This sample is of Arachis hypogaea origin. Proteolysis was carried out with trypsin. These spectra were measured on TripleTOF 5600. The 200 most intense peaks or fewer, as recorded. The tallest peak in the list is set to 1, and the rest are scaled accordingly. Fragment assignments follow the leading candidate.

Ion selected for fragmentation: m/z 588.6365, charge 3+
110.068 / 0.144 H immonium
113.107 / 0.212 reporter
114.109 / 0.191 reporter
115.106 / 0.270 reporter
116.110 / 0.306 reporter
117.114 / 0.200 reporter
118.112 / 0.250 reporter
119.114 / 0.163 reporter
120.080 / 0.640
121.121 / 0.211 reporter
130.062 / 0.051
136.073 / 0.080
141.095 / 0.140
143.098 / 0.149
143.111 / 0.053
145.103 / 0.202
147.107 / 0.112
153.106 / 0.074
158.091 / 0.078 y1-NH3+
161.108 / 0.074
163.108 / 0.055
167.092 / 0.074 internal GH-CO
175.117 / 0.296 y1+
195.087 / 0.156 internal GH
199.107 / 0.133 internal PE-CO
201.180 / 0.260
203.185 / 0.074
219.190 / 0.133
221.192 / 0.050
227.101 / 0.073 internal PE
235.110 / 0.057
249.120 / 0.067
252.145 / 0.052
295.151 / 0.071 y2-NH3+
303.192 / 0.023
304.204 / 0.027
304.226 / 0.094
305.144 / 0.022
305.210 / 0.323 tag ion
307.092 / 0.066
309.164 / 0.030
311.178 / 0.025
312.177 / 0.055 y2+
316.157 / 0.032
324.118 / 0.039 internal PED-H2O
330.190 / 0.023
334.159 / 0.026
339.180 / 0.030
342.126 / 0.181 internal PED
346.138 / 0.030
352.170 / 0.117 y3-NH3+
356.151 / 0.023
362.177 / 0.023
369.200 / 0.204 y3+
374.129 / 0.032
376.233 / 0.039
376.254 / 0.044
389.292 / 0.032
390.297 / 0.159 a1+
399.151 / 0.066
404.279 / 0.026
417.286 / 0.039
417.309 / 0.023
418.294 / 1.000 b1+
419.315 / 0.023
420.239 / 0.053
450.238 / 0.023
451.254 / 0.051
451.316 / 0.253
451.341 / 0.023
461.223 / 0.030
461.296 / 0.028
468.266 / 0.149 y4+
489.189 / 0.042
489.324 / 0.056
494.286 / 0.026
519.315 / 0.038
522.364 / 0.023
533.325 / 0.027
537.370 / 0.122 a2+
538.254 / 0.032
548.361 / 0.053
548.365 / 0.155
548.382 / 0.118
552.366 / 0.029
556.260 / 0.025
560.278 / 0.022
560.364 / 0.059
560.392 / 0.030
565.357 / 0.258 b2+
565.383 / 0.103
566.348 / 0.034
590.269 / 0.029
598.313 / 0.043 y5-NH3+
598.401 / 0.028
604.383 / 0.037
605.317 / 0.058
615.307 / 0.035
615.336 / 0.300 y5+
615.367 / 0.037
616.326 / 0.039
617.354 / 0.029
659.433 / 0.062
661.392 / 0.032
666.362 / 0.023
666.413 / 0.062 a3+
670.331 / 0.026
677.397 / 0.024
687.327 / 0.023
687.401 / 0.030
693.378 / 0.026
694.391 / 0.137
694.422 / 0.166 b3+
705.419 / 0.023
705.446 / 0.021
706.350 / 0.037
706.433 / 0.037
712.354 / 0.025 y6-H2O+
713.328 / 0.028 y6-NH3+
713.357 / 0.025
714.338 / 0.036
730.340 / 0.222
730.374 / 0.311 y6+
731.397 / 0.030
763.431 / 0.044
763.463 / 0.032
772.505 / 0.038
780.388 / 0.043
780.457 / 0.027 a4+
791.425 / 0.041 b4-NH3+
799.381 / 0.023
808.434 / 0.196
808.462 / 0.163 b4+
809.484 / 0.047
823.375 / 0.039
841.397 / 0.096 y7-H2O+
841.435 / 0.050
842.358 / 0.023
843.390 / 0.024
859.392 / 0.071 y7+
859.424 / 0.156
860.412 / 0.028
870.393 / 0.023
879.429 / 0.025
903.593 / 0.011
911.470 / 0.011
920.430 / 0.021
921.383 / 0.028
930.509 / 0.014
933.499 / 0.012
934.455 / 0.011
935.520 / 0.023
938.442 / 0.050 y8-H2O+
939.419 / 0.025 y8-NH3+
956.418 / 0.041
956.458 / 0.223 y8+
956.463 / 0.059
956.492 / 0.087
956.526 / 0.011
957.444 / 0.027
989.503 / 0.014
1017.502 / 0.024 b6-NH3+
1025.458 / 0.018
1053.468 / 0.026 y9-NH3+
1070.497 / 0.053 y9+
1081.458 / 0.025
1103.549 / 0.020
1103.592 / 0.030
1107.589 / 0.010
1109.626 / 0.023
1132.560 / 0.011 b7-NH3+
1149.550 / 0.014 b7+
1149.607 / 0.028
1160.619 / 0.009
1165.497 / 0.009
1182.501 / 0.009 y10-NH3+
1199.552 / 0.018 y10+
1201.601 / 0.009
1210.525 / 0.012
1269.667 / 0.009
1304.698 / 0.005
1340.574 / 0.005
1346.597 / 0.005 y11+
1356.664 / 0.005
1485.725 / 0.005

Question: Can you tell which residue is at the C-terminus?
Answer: Arginine (R).

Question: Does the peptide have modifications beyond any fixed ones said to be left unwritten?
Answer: Modified: yes (an iTRAQ 8-plex tag on the N-terminus).

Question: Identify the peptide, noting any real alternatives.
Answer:
* [iTRAQ8plex]-IFENPEDFVGHR, almost certain

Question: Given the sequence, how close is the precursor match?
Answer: Calculated m/z: 588.6388; error: -3.9 ppm.

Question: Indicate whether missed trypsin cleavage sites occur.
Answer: No.

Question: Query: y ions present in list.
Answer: y1, y2, y3, y4, y5, y6, y7, y8, y9, y10 and y11.

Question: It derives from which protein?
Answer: Allene oxide synthase (Ahy_B03g068169, A0A445A908), residues 393 to 404.